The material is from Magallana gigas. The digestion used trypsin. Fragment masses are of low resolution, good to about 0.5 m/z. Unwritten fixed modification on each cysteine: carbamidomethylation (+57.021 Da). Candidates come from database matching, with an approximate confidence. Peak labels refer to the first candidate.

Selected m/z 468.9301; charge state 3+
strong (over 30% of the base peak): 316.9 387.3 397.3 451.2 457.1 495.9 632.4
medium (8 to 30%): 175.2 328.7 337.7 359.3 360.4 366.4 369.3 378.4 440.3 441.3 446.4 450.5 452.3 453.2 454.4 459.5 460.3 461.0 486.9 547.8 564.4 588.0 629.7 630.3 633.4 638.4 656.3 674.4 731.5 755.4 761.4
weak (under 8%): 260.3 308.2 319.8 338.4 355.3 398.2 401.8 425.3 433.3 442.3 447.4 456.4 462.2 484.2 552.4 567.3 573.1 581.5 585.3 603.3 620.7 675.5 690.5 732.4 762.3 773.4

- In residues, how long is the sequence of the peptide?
  It has 13 residues.

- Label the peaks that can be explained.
  632.4 [y5]; 495.9 [y9 2+]; 397.3 [b4-H2O]; 387.3 [b8 2+]; 316.9 [y5 2+]; 366.4 [y6 2+]; 446.4 [y4]; 674.4 [b7]; 731.5 [y6]; 633.4 [y5 13C]; 378.4 [b8-H2O 2+]; 588.0 [y11 2+]; 564.4 [b11-H2O 2+]; 638.4 [y12 2+]; 328.7 [b7-H2O 2+]; 656.3 [b7-H2O]; 359.3 [y3]; 755.4 [b8-H2O]; 337.7 [b7 2+]; 401.8 [y7 2+]; 603.3 [b6]; 773.4 [b8]; 260.3 [y2]; 552.4 [y10 2+]; 675.5 [b7 13C]; 484.2 [b5-H2O]; 398.2 [b4-H2O 13C]; 732.4 [y6 13C]; 447.4 [y4 13C]; 585.3 [b6-H2O]

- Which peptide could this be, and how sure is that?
  ETALSTAVWSVLK - firm, 99%

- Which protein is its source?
  Protein FAM73B (A0A8W8KT91), residues 403 to 415 (shared; other genes: 2).

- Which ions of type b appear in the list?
  b6, b7 and b8.

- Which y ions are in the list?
  y2, y3, y4, y5, y6, y7, y9, y10, y11 and y12.